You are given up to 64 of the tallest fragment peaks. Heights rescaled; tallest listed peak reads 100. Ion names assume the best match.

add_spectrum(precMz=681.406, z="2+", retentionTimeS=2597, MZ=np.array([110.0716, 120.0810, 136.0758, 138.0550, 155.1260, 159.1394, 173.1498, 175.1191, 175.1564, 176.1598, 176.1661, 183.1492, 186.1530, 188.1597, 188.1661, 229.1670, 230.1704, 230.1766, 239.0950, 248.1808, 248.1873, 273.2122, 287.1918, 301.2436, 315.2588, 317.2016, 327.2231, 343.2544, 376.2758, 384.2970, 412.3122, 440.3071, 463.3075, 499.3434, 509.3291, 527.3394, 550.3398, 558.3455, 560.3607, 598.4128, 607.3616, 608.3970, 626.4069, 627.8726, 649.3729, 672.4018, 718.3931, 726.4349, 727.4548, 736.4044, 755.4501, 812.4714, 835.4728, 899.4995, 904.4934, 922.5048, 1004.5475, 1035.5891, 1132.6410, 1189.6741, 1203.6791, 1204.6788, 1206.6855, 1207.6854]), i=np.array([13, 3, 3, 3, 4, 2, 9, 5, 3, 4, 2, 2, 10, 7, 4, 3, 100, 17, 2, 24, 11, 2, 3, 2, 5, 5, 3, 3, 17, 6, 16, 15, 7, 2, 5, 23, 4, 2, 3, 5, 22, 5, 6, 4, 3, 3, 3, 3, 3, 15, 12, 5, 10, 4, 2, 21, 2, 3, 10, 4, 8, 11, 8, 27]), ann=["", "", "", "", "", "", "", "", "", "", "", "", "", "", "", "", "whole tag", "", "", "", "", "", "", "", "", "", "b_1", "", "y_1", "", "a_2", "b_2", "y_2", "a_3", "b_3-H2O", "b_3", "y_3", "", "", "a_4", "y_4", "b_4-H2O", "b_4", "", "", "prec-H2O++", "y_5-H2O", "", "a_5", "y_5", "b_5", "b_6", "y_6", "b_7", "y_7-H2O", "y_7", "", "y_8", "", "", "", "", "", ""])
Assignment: [TMT6plex]-PISVEGSSK[TMT6plex], secure
Monoisotopic mass: 1360.7968 Da; Share of listed intensity explained: 56%; Protein: Calcyclin-binding protein (CACYBP, Q9HB71); Residues: 135-143; Organism: Homo sapiens; Order not shown by the fragments: none

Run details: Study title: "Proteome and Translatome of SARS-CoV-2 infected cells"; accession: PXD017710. Taxon: Homo sapiens. Conditions of this sample: run type: fraction series; material: cells; fraction: 6. The sample was digested using trypsin. Setup: Q Exactive HF, HCD.